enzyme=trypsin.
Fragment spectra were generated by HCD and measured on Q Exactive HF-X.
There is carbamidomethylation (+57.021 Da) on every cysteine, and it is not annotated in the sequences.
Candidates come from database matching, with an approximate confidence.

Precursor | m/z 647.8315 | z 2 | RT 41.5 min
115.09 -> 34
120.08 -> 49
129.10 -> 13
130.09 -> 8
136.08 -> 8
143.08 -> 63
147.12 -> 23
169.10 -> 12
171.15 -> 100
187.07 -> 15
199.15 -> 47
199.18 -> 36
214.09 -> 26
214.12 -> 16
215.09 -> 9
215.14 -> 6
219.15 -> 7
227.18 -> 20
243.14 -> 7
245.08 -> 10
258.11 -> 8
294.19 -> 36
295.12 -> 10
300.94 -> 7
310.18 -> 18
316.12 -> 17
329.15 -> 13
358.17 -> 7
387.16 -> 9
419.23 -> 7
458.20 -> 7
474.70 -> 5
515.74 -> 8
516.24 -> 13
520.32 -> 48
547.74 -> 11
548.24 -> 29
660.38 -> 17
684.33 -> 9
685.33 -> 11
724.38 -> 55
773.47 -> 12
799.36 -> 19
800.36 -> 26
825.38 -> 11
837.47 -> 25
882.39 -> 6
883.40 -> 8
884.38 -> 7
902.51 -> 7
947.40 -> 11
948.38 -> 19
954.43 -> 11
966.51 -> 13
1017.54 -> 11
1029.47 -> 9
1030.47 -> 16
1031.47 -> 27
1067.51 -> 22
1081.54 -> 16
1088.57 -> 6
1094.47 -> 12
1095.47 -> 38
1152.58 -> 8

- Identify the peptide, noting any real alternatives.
  AAADELGM(ox)PLYK
Conf.: confident, 99%

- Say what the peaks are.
  a2 at 115.09; y1-H2O at 129.10; y1-NH3 at 130.09; Imm-Y at 136.08; b2 at 143.08; y1 at 147.12; b3 at 214.12; int AAD at 258.11; y2 at 310.18; int ADE at 316.12; b4 at 329.15; int DEL at 358.17; int AADE at 387.16; b5 at 458.20; y4 at 520.32; y6-CH4SO at 660.38; y6 at 724.38; y7-CH4SO at 773.47; y7 at 837.47; y8-CH4SO at 902.51; y8 at 966.51; y9-CH4SO at 1017.54; y9 at 1081.54; y10 at 1152.58

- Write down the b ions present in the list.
  b2, b3, b4 and b5.

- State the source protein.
  Enolase (eno, A0A1D2K5L8, Brochothrix thermosphacta), residues 121 to 132.

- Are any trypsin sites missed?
  No, none.

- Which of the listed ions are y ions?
  y1, y2, y4, y6, y7, y8, y9 and y10.